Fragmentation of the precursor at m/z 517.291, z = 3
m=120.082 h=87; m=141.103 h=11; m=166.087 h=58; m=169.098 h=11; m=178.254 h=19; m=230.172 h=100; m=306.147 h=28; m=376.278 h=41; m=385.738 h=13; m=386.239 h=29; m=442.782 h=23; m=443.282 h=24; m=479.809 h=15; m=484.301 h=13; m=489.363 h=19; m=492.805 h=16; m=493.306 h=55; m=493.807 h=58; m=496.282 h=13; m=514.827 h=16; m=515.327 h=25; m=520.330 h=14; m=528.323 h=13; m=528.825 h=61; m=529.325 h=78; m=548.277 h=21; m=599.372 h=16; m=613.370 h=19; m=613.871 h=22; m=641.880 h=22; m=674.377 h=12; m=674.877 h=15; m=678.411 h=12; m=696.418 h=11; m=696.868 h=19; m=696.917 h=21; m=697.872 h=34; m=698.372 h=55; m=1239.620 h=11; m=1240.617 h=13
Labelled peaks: 376.278 is y1 | 520.330 is y3 | 120.082 is immonium F | 230.172 is tag ion
Likeliest peptide: [+229.1629]-M[+15.9949]VFFPYGSK[+229.1629]
Match confidence: 85%
Alternative assignments: other (15%)
PTMs: a TMT 6/10/11-plex tag on the N-terminus, oxidation on M1 and a TMT 6/10/11-plex tag on K9 | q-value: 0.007 | Observed mass: 1548.851 Da | Order taken from the database: M1-Y6, G7-S8

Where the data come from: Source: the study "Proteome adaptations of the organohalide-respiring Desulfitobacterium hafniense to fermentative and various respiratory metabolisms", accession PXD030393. The specimen is from Desulfitobacterium hafniense DCB-2. Recorded for this sample: strain: DCB-2; material: cells; extract: OFF-Gel peptide fraction; fraction: 12. The proteins underwent trypsin digestion. Spectra were recorded on Orbitrap Fusion Lumos using HCD fragmentation.